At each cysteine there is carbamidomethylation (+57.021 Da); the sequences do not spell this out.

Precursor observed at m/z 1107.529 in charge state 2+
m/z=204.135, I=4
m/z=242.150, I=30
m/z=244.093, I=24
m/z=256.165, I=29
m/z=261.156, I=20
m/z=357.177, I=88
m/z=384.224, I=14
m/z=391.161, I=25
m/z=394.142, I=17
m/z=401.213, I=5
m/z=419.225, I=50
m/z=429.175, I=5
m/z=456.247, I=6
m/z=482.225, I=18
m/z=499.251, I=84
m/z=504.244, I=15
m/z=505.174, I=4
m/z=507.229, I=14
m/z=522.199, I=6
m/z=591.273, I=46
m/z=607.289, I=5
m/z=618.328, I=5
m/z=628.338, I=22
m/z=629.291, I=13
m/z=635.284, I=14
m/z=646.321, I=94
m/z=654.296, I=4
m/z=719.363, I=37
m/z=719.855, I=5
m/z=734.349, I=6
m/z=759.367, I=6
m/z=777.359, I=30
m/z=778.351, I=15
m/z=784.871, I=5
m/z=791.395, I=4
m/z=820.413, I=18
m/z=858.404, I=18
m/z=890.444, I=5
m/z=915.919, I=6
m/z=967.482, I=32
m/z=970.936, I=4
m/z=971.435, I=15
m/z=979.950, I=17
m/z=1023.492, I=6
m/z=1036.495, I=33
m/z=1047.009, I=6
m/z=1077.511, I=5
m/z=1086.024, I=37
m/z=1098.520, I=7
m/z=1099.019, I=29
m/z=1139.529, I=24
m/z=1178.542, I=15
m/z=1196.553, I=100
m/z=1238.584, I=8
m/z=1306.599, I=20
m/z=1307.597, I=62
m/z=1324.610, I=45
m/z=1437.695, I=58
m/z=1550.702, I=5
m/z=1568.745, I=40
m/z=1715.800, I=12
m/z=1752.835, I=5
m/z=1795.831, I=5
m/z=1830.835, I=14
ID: [Carbamyl]-VIQDFMIQGGDFTKGDGTGGK (80%)
Observed mass: 2213.043 Da
Annotation:
m/z=204.135, I=4 <y2>
m/z=242.150, I=30 <internal-IQ>
m/z=244.093, I=24 <internal-QD>
m/z=256.165, I=29 <b2>
m/z=261.156, I=20 <y3>
m/z=357.177, I=88 <internal-IQD>
m/z=384.224, I=14 <b3>
m/z=391.161, I=25 <internal-QDF>
m/z=394.142, I=17 <internal-DFM>
m/z=401.213, I=5 <y5-H2O>
m/z=419.225, I=50 <y5>
m/z=429.175, I=5 <?>
m/z=456.247, I=6 <?>
m/z=482.225, I=18 <b4-NH3>
m/z=499.251, I=84 <b4>
m/z=504.244, I=15 <internal-IQDF>
m/z=505.174, I=4 <?>
m/z=507.229, I=14 <internal-DFMI>
m/z=522.199, I=6 <internal-QDFM>
m/z=591.273, I=46 <y7>
m/z=607.289, I=5 <?>
m/z=618.328, I=5 <a5>
m/z=628.338, I=22 <?>
m/z=629.291, I=13 <b5-NH3>
m/z=635.284, I=14 <?>
m/z=646.321, I=94 <b5>
m/z=654.296, I=4 <y14-NH3²⁺>
m/z=719.363, I=37 <y8>
m/z=719.855, I=5 <?>
m/z=734.349, I=6 <?>
m/z=759.367, I=6 <?>
m/z=777.359, I=30 <b6>
m/z=778.351, I=15 <?>
m/z=784.871, I=5 <y16²⁺>
m/z=791.395, I=4 <?>
m/z=820.413, I=18 <y9>
m/z=858.404, I=18 <y17²⁺>
m/z=890.444, I=5 <b7>
m/z=915.919, I=6 <y18²⁺>
m/z=967.482, I=32 <y10>
m/z=970.936, I=4 <y19-H2O²⁺>
m/z=971.435, I=15 <y19-NH3²⁺>
m/z=979.950, I=17 <y19²⁺>
m/z=1023.492, I=6 <?>
m/z=1036.495, I=33 <y20²⁺>
m/z=1047.009, I=6 <?>
m/z=1077.511, I=5 <?>
m/z=1086.024, I=37 <?>
m/z=1098.520, I=7 <precursor-H2O²⁺>
m/z=1099.019, I=29 <precursor-NH3²⁺>
m/z=1139.529, I=24 <y12>
m/z=1178.542, I=15 <y13-H2O>
m/z=1196.553, I=100 <y13>
m/z=1238.584, I=8 <?>
m/z=1306.599, I=20 <y14-H2O>
m/z=1307.597, I=62 <y14-NH3>
m/z=1324.610, I=45 <y14>
m/z=1437.695, I=58 <y15>
m/z=1550.702, I=5 <?>
m/z=1568.745, I=40 <y16>
m/z=1715.800, I=12 <y17>
m/z=1752.835, I=5 <?>
m/z=1795.831, I=5 <b16>
m/z=1830.835, I=14 <y18>

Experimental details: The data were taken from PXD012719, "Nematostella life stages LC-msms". This sample is of Nematostella vectensis origin. Enzymatic digestion was performed using trypsin. Spectra were recorded on Q Exactive using HCD fragmentation.